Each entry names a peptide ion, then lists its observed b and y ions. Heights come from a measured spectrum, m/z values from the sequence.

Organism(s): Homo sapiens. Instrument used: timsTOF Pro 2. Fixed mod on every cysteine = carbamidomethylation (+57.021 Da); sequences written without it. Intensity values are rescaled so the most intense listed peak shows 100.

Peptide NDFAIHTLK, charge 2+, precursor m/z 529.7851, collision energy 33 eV
(377.1456,15) <b3>
(498.3035,60) <y4>
(611.3875,13) <y5>
(682.4246,67) <y6>
(698.3256,100) <b6>
(829.4930,78) <y7>
(944.5200,57) <y8>

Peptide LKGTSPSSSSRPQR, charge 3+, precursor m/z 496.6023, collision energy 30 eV
(452.7334,39) <y8²⁺>
(487.2875,85) <b5>
(501.2598,60) <y9²⁺>
(544.7758,65) <y10²⁺>
(595.2996,45) <y11²⁺>
(623.8104,100) <y12²⁺>
(687.8578,71) <y13²⁺>

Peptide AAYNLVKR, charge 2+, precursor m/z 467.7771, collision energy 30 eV
(303.2139,72) <y2>
(306.1448,57) <b3>
(402.2823,52) <y3>
(420.1878,40) <b4>
(515.3664,85) <y4>
(629.4093,100) <y5>
(760.4352,44) <b7>
(792.4727,70) <y6>
(863.5098,46) <y7>

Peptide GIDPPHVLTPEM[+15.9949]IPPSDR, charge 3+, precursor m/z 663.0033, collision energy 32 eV
(286.1397,32) <b3>
(474.2307,23) <y4>
(529.2527,49) <y9²⁺>
(571.2834,100) <y5>
(578.8035,32) <b11²⁺>
(579.7766,27) <y10²⁺>
(652.3212,50) <b12²⁺>
(684.3675,20) <y6>
(685.8528,44) <y12²⁺>
(716.3726,33) <b7>
(851.4351,30) <y15²⁺>
(908.9485,36) <y16²⁺>
(930.5043,28) <b9>
(1156.5997,31) <b11>
(1303.6351,28) <b12>
(1416.7191,10) <b13>

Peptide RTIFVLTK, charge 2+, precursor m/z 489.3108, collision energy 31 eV
(248.1605,38) <y2>
(258.1561,53) <b2>
(361.2445,81) <y3>
(371.2401,48) <b3>
(518.3085,100) <b4>
(607.3813,37) <y5>
(617.3770,52) <b5>
(720.4655,43) <y6>
(730.4610,69) <b6>
(821.5131,43) <y7>
(831.5087,44) <b7>

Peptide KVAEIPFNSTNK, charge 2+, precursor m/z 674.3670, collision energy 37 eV
(228.1707,49) <b2>
(261.1557,56) <y2>
(362.2034,70) <y3>
(428.2504,64) <b4>
(449.2354,56) <y4>
(541.3344,91) <b5>
(563.2784,16) <y5>
(638.3872,7) <b6>
(710.3468,29) <y6>
(785.4556,66) <b7>
(807.3995,62) <y7>
(899.4985,43) <b8>
(920.4836,100) <y8>
(1049.5262,40) <y9>
(1087.5782,36) <b10>
(1120.5634,41) <y10>
(1201.6212,38) <b11>
(1219.6317,75) <y11>

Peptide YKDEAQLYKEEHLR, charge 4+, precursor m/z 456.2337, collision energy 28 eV
(288.2030,93) <y2>
(292.1656,57) <b2>
(406.2247,100) <y6²⁺>
(407.1925,37) <b3>
(425.2619,81) <y3>
(487.7563,83) <y7²⁺>
(544.2984,78) <y8²⁺>
(554.3045,63) <y4>
(607.2722,43) <b5>
(608.3276,59) <y9²⁺>
(643.8462,50) <y10²⁺>
(683.3471,46) <y5>
(708.3675,46) <y11²⁺>
(735.3308,98) <b6>
(765.8810,70) <y12²⁺>
(811.4421,43) <y6>
(974.5054,40) <y7>

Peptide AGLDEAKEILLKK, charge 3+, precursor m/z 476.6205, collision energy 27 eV
(275.2078,23) <y2>
(357.1768,14) <b4>
(372.2549,20) <y6²⁺>
(388.2918,23) <y3>
(436.3024,24) <y7²⁺>
(486.2195,19) <b5>
(501.3759,14) <y4>
(536.3422,23) <y9²⁺>
(593.8557,45) <y10²⁺>
(614.4600,8) <y5>
(641.3743,6) <b12²⁺>
(650.3978,26) <y11²⁺>
(678.9085,100) <y12²⁺>
(685.3515,8) <b7>
(743.5026,19) <y6>
(814.3941,26) <b8>
(871.5975,9) <y7>
(927.4782,18) <b9>
(942.6346,9) <y8>

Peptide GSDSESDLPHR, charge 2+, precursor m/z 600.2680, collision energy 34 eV
(260.0877,48) <b3>
(312.1779,40) <y2>
(347.1198,33) <b4>
(409.2306,53) <y3>
(476.1623,57) <b5>
(522.3147,91) <y4>
(637.3416,47) <y5>
(678.2213,29) <b7>
(724.3737,100) <y6>
(791.3054,17) <b8>
(853.4163,48) <y7>
(940.4483,40) <y8>
(1055.4752,47) <y9>

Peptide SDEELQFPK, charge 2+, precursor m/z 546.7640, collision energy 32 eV
(244.1656,82) <y2>
(461.1514,58) <b4>
(519.2925,58) <y4>
(574.2355,100) <b5>
(632.3766,22) <y5>
(761.4192,78) <y6>
(849.3625,40) <b7>
(890.4618,61) <y7>
(946.4153,75) <b8>

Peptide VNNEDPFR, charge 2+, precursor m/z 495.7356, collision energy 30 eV
(419.2401,100) <y3>
(534.2671,87) <y4>
(663.3097,40) <y5>
(777.3526,38) <y6>
(891.3955,43) <y7>